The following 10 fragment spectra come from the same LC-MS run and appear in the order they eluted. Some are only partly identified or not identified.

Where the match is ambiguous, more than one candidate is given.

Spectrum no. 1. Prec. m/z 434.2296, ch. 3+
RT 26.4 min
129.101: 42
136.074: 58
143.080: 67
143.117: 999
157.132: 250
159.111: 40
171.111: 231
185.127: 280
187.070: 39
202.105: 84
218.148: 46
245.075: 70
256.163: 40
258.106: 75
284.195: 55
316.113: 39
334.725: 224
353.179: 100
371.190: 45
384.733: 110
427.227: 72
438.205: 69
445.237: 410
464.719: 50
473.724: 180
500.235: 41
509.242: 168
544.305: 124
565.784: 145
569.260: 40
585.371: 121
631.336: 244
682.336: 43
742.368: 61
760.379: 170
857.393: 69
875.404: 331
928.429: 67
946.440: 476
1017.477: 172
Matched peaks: 1017.477 = y9+, 509.242 = y9++, 565.784 = y10++, 171.111 = b2+, 284.195 = b3+, 500.235 = y9-H2O++, 143.117 = a2+
Peptide call: AVIGIGIEEEDR
Est. probability: 0.60
Observed mass: 1299.667 Da

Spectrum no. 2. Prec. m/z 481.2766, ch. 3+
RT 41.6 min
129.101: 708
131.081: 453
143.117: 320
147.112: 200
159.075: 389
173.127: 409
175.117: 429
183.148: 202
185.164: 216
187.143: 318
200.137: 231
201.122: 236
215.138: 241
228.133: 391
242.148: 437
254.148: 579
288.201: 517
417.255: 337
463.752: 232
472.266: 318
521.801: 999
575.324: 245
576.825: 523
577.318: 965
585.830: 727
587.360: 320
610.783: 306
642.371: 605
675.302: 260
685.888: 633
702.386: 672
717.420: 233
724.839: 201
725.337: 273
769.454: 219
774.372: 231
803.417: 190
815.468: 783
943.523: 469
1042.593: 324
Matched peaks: 175.117 = y1+, 417.255 = y3+, 587.360 = y5+, 702.386 = y6+, 815.468 = y7+, 943.523 = y8+, 472.266 = y8++, 1042.593 = y9+, 521.801 = y9++, 585.830 = y10++, 642.371 = y11++, 685.888 = y12++, 159.075 = b2+, 463.752 = y8-NH3++, 576.825 = y10-H2O++, 577.318 = y10-NH3++, 254.148 = b3-H2O+, 131.081 = a2+, 173.127 = internal SL-CO, 200.137 = internal QV-CO, 201.122 = internal SL, 228.133 = internal QV, 242.148 = internal LQ
Peptide call: ASLQVQLDAVNKR
Est. probability: 0.99
Protein match: Tripartite motif-containing protein 2 (TRIM2, Q9C040)
Location: 163-175
Observed mass: 1440.808 Da

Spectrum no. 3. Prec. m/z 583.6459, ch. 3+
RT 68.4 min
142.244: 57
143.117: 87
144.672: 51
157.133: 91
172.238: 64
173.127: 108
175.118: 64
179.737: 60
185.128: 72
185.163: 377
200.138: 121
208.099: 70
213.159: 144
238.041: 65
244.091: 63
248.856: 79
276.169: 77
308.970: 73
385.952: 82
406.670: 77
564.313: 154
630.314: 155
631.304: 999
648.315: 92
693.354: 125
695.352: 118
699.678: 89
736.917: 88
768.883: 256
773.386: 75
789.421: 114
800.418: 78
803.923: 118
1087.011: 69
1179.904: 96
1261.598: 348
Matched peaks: 175.118 = y1+, 564.313 = y4+, 693.354 = y5+, 1261.598 = y11+, 631.304 = y11++, 695.352 = y12++, 768.883 = y13++, 213.159 = b2+, 185.163 = a2+, 276.169 = internal FK
Peptide call: VLFKPPTSDAEFLER
Est. probability: 0.90
Protein match: Paraneoplastic antigen Ma1 (PNMA1, Q8ND90)
Location: 90-104
Observed mass: 1747.916 Da

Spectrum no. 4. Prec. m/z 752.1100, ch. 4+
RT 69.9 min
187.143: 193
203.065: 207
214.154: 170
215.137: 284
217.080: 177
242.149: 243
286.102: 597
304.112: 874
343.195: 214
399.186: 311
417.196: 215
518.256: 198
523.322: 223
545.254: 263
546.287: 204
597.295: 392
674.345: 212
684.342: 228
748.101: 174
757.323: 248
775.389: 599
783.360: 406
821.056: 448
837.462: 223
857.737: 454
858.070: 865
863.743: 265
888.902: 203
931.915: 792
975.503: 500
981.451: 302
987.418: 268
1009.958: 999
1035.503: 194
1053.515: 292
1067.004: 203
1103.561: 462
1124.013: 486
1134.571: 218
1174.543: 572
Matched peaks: 597.295 = y5+, 757.323 = y6+, 987.418 = y8+, 931.915 = y16++, 981.451 = y17++, 1009.958 = y18++, 1124.013 = y20++, 1174.543 = y21++, 783.360 = y21+++, 821.056 = y22+++, 863.743 = y23+++, 203.065 = b2+, 304.112 = b3+, 417.196 = b4+, 545.254 = b5+, 286.102 = b3-H2O+, 399.186 = b4-H2O+, 187.143 = internal TL-CO, 214.154 = internal LQ-CO, 215.137 = internal TL, 217.080 = internal DT, 242.149 = internal LQ, 343.195 = internal TLQ
Peptide call: SDTLQITDLGVSGAREEFVETC(cam)PSEHK
Est. probability: 0.90
Protein match: Microtubule-associated protein 2 (MAP2, P11137)
Location: 1252-1278
Observed mass: 3004.411 Da

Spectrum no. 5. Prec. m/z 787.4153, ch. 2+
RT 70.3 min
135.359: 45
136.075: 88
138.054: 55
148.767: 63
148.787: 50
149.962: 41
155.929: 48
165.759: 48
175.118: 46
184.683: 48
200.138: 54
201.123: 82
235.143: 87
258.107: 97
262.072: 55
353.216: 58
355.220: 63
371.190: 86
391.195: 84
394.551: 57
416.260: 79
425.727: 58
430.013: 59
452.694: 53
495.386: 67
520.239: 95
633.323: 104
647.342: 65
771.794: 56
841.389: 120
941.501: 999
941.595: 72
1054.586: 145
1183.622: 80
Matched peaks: 175.118 = y1+, 416.260 = y4+, 941.501 = y9+, 1054.586 = y10+, 1183.622 = y11+, 391.195 = b3+, 520.239 = b4+, 633.323 = b5+, 647.342 = y12-H2O++, 235.143 = a2+, 258.107 = internal QE, 371.190 = internal QEL, 136.075 = imm(Y)
Peptide call: YVQELPLEADGALR
Est. probability: 0.90
Protein match: von Willebrand factor A domain-containing protein 5A (VWA5A, O00534)
Location: 129-142
Observed mass: 1572.816 Da

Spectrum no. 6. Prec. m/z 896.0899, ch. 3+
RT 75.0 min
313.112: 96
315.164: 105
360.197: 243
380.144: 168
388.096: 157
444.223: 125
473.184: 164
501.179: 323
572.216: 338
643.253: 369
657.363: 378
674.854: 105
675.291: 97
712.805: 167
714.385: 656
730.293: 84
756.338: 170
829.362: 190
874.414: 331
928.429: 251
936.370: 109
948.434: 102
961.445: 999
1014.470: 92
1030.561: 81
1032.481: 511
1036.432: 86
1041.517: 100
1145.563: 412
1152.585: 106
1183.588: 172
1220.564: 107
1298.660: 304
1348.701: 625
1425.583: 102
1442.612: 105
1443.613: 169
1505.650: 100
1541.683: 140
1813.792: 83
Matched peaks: 360.197 = y4+, 657.363 = y7+, 714.385 = y8+, 874.414 = y9+, 961.445 = y10+, 1032.481 = y11+, 1145.563 = y12+, 315.164 = b4+, 1442.612 = b16+, 1541.683 = b17+, 1014.470 = y11-H2O+, 444.223 = b5-H2O+, 948.434 = b11-H2O+, 1443.613 = b16+ isotope
Peptide call: GGVTFSGSSSVC(cam)ATSGVLASC(cam)GPSLGGAR
Est. probability: 0.90
Protein match: Keratin, type II cuticular Hb4 (KRT84, Q9NSB2)
Location: 510-538
Observed mass: 2685.248 Da

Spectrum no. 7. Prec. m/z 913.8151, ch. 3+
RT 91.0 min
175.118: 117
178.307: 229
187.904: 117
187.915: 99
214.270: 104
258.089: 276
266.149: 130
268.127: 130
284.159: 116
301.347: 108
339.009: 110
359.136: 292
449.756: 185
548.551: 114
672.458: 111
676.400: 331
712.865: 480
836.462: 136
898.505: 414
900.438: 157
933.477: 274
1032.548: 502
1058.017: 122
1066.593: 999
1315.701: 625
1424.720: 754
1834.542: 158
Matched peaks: 175.118 = y1+, 898.505 = y8+, 449.756 = y8++, 1066.593 = y10+, 1424.720 = y13+, 712.865 = y13++, 284.159 = b3+, 676.400 = b7+, 933.477 = b9+, 1032.548 = b10+, 1315.701 = b13+, 266.149 = b3-H2O+, 258.089 = internal PC(cam), 359.136 = internal PC(cam)T
Peptide call: VPSVPPVPC(cam)VPSVPC(cam)TPAPQVGTQIR
Est. probability: 0.90
Protein match: Keratin, type I cuticular Ha6 (KRT36, O76013)
Location: 419-444
Observed mass: 2738.423 Da

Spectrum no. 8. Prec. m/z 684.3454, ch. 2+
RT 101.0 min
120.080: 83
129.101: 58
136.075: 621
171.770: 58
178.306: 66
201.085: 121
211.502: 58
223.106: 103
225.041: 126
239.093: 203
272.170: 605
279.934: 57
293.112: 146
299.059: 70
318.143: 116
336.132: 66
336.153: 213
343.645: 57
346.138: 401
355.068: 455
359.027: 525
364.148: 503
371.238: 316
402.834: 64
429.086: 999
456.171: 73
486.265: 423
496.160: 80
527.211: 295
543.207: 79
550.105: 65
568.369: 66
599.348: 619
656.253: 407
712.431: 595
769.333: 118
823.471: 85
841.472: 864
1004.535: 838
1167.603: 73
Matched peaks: 272.170 = y2+, 371.238 = y3+, 486.265 = y4+, 599.348 = y5+, 712.431 = y6+, 841.472 = y7+, 1004.535 = y8+, 1167.603 = y9+, 201.085 = b2+, 364.148 = b3+, 527.211 = b4+, 656.253 = b5+, 769.333 = b6+, 346.138 = b3-H2O+, 336.153 = a3+, 293.112 = internal YE, 456.171 = internal YYE, 543.207 = internal SYYE, 136.075 = imm(Y)
Peptide call: (ac)-ASYYEILDVPR
Est. probability: 0.99
Protein match: DnaJ homolog subfamily B member 2 (DNAJB2, P25686)
Location: 2-12
Observed mass: 1366.676 Da

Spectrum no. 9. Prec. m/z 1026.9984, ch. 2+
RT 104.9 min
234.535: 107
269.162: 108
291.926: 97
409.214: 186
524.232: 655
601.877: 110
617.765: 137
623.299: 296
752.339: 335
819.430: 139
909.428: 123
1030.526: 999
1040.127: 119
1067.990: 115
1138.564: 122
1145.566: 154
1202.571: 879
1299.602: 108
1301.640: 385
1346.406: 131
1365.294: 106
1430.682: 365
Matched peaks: 409.214 = y3+, 819.430 = y7+, 1030.526 = y9+, 1202.571 = y11+, 1301.640 = y12+, 1430.682 = y13+, 524.232 = b5+, 623.299 = b6+, 752.339 = b7+
Peptide call: (pyro)-QPSLDVEVGDPNPDVVSFR
Est. probability: 0.90
Protein match: Dual specificity calcium/calmodulin-dependent 3',5'-cyclic nucleotide phosphodiesterase 1B (PDE1B, Q01064)
Location: 464-482
Observed mass: 2051.982 Da

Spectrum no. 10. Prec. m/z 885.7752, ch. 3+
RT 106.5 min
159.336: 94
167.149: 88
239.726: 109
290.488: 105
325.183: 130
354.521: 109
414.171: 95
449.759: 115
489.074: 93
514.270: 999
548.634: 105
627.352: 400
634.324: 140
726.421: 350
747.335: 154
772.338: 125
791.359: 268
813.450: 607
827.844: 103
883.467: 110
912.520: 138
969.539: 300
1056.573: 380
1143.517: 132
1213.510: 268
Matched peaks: 514.270 = y4+, 627.352 = y5+, 726.421 = y6+, 813.450 = y7+, 912.520 = y8+, 969.539 = y9+, 1056.573 = y10+, 1213.510 = b11+
Peptide call: ASGVC(cam)IDSEFFLTTASGVSVLPQNR
Est. probability: 0.90
Protein match: Secernin-1 (SCRN1, Q12765)
Location: 262-286
Observed mass: 2654.304 Da

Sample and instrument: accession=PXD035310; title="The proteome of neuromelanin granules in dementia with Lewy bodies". Material from Homo sapiens was analysed. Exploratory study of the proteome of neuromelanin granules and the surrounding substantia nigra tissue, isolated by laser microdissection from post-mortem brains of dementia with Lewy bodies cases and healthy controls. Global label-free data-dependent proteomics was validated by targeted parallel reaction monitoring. Proteins were proteolysed with trypsin. Fragmentation was carried out by HCD, with Orbitrap Fusion Lumos as the instrument.